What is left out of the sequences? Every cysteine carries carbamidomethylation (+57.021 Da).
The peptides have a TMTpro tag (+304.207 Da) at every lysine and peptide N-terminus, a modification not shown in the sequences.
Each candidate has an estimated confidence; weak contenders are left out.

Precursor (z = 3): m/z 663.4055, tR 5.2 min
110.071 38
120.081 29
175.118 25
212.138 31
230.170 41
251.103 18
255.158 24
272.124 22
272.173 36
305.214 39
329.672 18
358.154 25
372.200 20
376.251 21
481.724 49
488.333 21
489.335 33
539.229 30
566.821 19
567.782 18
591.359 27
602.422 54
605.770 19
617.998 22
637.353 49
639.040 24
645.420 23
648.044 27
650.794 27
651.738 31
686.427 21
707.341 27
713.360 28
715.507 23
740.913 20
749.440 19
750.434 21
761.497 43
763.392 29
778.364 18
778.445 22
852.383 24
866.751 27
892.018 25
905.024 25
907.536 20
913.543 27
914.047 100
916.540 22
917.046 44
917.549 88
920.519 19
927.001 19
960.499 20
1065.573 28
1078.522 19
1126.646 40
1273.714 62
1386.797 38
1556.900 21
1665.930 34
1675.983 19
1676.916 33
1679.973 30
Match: AILIFNNHGKPR
Reliability: 99%
Molecular formula: C79[13C]14H152N22[15N]4O21 | Theoretical neutral mass: 1987.1976 Da | Mass error: -1.5 ppm | Share of listed intensity explained: 30% | Backbone bonds with an ion: 8 of 11 | From protein: AP-3 complex subunit sigma-1 (AP3S1, Q92572) | Position in protein: 4-15 | Taxon: Homo sapiens | Measured neutral mass: 1987.195 Da
Annotation:
110.071 38 Imm-H
120.081 29 Imm-F
175.118 25 y1
212.138 31 ?
230.170 41 ?
251.103 18 ?
255.158 24 ?
272.124 22 ?
272.173 36 y2
305.214 39 tag ion
329.672 18 ?
358.154 25 ?
372.200 20 ?
376.251 21 b1
481.724 49 ?
488.333 21 ?
489.335 33 b2
539.229 30 ?
566.821 19 ?
567.782 18 ?
591.359 27 ?
602.422 54 b3
605.770 19 ?
617.998 22 ?
637.353 49 y8^2
639.040 24 ?
645.420 23 ?
648.044 27 ?
650.794 27 ?
651.738 31 ?
686.427 21 ?
707.341 27 ?
713.360 28 ?
715.507 23 b4
740.913 20 ?
749.440 19 ?
750.434 21 y10^2
761.497 43 y4
763.392 29 ?
778.364 18 ?
778.445 22 ?
852.383 24 ?
866.751 27 ?
892.018 25 ?
905.024 25 ?
907.536 20 b11^2
913.543 27 ?
914.047 100 ?
916.540 22 ?
917.046 44 ?
917.549 88 ?
920.519 19 ?
927.001 19 ?
960.499 20 ?
1065.573 28 ?
1078.522 19 ?
1126.646 40 y7
1273.714 62 y8
1386.797 38 y9
1556.900 21 ?
1665.930 34 ?
1675.983 19 ?
1676.916 33 ?
1679.973 30 ?

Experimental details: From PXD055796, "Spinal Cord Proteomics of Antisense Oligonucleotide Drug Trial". Origin (species): Homo sapiens. The sample: run type: fraction series; material: spinal cord tissue; extract: high-pH reversed-phase peptide fraction; fraction: 54. Peptides were generated by digestion with trypsin. Acquisition: HCD on Orbitrap Astral.